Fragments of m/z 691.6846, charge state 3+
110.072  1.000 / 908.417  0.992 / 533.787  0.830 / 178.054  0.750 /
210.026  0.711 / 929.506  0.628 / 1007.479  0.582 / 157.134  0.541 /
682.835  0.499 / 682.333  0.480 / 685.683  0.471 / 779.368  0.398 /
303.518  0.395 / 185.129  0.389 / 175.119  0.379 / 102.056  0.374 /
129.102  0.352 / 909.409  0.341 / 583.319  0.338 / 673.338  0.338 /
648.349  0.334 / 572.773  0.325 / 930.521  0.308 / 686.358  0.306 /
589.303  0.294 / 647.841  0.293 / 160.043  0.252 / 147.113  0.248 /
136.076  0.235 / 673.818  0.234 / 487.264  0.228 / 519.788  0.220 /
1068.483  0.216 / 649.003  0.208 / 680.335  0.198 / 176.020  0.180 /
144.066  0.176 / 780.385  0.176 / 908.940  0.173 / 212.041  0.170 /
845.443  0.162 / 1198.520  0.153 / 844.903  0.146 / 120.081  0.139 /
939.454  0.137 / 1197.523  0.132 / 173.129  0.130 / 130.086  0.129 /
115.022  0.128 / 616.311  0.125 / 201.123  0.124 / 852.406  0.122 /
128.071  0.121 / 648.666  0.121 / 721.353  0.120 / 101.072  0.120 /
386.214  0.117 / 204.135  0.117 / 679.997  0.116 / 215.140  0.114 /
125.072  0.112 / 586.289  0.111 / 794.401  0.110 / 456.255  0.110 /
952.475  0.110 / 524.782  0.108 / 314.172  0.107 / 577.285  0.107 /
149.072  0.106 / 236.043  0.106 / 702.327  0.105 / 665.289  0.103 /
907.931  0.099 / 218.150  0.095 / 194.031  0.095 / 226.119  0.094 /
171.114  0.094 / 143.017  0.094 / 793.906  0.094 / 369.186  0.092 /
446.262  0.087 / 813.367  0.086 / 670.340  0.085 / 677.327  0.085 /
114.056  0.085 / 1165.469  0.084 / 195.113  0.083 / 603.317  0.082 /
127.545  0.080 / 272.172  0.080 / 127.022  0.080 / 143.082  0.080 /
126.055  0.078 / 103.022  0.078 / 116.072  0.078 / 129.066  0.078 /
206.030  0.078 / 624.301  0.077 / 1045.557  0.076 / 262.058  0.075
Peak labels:
y1 175.119
y3 386.214
y4 487.264
y5 616.311
y6 779.368
y7 908.417
y8 1007.479
y9 2+ 572.773
y12 2+ 702.327
y17 3+ 648.666
b4 456.255
b9 929.506
b10 2+ 533.787
b11 2+ 583.319
b12 2+ 647.841
y3-NH3 369.186
b10-H2O 2+ 524.782
a1 102.056
prec-H2O 3+ 685.683
immonium H 110.072
immonium Y 136.076
b12 2+ 13C 648.349
y17 3+ 13C 649.003
Possible sequences:
1. ERGITISTAHVEYETPNR	near certain, 99%
Mass error: +1.6 ppm; Intensity explained: 39%; Cleavages seen: 11 of 17; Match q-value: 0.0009; Precursor neutral mass: 2072.032 Da
Likely co-fragmented peptide: ALEESNYELEGK (2+, m/z 691.33): y1 147.113, b2 185.129, y2 204.135, b3 314.172, y4 446.262, y7 852.406, y9 1068.483, y10 1197.523

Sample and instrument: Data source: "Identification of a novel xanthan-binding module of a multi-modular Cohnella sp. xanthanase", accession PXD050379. The biological material was derived from Cohnella sp. The sample: strain: 56 VKM B-36720; genome: JAZDQE000000000; material: culture supernatant (secretome); extract: in-gel tryptic digest. The protease used was trypsin. Fragment spectra were generated by HCD and measured on Q Exactive HF.